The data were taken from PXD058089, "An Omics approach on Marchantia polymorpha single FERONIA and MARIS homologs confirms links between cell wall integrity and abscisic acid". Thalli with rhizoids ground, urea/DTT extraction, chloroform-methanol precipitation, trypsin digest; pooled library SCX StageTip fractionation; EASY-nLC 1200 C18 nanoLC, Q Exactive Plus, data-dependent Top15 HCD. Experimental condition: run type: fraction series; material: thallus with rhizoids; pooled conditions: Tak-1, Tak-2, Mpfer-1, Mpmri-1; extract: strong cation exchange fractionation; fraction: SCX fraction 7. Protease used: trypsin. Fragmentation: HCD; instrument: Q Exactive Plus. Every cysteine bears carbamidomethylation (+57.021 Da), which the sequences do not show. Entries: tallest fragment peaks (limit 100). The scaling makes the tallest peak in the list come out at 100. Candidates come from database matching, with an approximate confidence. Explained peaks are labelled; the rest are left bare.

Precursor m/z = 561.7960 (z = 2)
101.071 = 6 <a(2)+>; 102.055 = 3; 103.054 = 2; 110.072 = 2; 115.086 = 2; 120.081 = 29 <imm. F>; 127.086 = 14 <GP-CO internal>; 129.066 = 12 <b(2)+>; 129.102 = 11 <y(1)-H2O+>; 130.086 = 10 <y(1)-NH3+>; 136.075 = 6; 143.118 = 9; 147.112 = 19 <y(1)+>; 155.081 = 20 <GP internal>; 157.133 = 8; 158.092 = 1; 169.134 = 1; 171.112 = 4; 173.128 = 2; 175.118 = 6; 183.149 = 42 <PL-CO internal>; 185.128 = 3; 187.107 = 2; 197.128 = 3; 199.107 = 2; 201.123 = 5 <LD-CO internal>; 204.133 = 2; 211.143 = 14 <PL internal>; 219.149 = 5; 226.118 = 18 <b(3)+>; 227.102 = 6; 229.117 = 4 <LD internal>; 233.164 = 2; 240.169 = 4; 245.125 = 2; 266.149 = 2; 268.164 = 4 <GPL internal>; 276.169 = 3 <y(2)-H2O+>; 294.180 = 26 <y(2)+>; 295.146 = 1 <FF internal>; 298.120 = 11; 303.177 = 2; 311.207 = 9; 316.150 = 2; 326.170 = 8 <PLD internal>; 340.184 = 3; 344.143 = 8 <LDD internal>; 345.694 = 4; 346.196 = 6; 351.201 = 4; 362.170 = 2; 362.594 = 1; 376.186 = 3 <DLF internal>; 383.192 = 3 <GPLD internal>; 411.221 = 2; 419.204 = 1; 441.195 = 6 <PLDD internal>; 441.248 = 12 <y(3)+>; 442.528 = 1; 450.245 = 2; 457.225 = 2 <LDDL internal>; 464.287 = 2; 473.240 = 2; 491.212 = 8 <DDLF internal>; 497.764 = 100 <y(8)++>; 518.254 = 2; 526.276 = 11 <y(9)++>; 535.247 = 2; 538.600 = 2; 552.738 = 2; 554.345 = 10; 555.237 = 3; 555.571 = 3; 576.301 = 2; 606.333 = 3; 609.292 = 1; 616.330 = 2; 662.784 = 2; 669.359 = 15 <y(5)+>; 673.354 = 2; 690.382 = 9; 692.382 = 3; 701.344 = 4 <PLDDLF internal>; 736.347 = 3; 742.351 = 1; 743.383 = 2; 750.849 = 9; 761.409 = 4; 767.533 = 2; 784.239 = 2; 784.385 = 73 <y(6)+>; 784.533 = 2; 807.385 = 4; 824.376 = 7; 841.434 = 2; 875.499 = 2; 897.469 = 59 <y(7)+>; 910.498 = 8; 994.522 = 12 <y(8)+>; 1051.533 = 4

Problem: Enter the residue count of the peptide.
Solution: A total of 10 residues.

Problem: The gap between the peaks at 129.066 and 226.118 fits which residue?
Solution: The match is proline (P): gap 97.052, residue mass 97.053.

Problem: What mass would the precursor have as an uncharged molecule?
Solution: 1121.577 Da, calculated as (m/z − 1.00728) × 2.

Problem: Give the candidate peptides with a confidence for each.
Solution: AGPLDDLFFK - very strong, 99%